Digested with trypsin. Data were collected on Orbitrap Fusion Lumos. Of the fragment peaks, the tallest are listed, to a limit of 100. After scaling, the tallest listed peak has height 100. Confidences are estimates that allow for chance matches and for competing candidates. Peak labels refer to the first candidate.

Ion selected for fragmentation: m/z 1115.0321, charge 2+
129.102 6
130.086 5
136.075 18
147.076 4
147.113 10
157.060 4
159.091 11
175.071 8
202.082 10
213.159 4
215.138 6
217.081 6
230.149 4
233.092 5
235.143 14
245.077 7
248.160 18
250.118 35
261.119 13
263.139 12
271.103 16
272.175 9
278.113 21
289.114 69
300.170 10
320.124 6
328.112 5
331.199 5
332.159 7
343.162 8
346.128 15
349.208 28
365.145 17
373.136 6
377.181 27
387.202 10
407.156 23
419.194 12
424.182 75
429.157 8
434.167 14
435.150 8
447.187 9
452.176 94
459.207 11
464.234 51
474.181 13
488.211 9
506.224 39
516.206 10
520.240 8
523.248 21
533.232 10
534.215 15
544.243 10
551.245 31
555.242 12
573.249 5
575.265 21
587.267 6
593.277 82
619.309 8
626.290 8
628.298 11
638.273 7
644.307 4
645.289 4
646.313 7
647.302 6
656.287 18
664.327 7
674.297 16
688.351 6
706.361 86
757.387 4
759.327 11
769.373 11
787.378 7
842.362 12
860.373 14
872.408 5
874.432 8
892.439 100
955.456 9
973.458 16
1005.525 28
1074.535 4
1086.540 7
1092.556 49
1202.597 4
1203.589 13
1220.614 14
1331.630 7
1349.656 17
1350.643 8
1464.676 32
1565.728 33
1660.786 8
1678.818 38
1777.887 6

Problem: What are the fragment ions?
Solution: 147.113 -> y1+; 248.160 -> y2+; 349.208 -> y3+; 464.234 -> y4+; 593.277 -> y5+; 706.361 -> y6+; 892.439 -> y7+; 1005.525 -> y8+; 1092.556 -> y9+; 1220.614 -> y10+; 1349.656 -> y11+; 1464.676 -> y12+; 1565.728 -> y13+; 1678.818 -> y14+; 1777.887 -> y15+; 175.071 -> b2+; 289.114 -> b3+; 452.176 -> b4+; 551.245 -> b5+; 664.327 -> b6+; 129.102 -> y1-H2O+; 130.086 -> y1-NH3+; 230.149 -> y2-H2O+; 331.199 -> y3-H2O+; 575.265 -> y5-H2O+; 688.351 -> y6-H2O+; 874.432 -> y7-H2O+; 1202.597 -> y10-H2O+; 1203.589 -> y10-NH3+; 157.060 -> b2-H2O+; 271.103 -> b3-H2O+; 434.167 -> b4-H2O+; 435.150 -> b4-NH3+; 533.232 -> b5-H2O+; 534.215 -> b5-NH3+; 646.313 -> b6-H2O+; 647.302 -> b6-NH3+; 147.076 -> a2+; 261.119 -> a3+; 424.182 -> a4+; 523.248 -> a5+; 202.082 -> internal SN; 213.159 -> internal VL; 215.138 -> internal LT; 217.081 -> internal TD; 235.143 -> internal YV-CO; 245.077 -> internal DE; 250.118 -> internal NY-CO; 263.139 -> internal YV; 272.175 -> internal LW-CO; 278.113 -> internal NY; 300.170 -> internal LW; 365.145 -> internal SNY; 373.136 -> internal DEQ; 377.181 -> internal NYV; 387.202 -> internal SLW; 459.207 -> internal LTDE; 474.181 -> internal TDEQ; 544.243 -> internal WIED; 136.075 -> Imm-Y; 159.091 -> Imm-W

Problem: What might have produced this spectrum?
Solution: SSNYVLTDEQSLWIEDTTK
Estimated probability: 0.99

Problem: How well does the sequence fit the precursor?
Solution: Theoretical m/z = 1115.0315, thus error = +0.5 ppm.

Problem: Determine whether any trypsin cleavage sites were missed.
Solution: Missed sites: 0.